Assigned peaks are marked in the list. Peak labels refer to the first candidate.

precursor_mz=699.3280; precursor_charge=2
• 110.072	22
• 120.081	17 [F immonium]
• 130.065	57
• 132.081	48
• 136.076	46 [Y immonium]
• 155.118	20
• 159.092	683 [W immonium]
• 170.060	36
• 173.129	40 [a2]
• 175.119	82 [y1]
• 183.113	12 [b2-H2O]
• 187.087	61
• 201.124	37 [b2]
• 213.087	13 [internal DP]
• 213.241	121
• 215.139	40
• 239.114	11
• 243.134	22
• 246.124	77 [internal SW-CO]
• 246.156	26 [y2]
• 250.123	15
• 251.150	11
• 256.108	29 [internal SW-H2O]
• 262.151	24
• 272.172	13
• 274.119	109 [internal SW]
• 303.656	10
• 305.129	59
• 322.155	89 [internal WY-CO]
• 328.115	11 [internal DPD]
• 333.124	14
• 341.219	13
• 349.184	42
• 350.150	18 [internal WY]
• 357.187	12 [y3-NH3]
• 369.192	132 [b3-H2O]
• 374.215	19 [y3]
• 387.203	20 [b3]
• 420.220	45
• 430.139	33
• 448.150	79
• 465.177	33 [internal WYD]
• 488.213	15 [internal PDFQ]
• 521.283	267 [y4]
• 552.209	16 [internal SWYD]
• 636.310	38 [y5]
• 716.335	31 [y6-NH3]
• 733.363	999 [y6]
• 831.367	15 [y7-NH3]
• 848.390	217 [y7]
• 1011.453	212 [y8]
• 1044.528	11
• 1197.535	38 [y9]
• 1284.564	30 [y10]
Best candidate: LSWYDPDFQAR
Estimated confidence: 99%
PTMs: none | Calculated monoisotopic mass: 1396.6412 Da | Precursor mass error: +0.2 ppm | Explained intensity: 81% | Cleavages seen: 10 of 10 | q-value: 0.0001 | Measured neutral mass: 1396.641 Da

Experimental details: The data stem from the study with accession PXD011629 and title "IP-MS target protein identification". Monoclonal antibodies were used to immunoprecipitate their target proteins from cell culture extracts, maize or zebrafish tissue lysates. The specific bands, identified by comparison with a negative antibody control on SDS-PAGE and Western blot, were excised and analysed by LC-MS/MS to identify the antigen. Sample details: material: SDS-PAGE gel band of immunoprecipitate; treatment: immunoprecipitation with monoclonal antibody; extract: antibody pull-down, in-gel digest. Cleaved with trypsin. The technique used to fragment the peptides was HCD.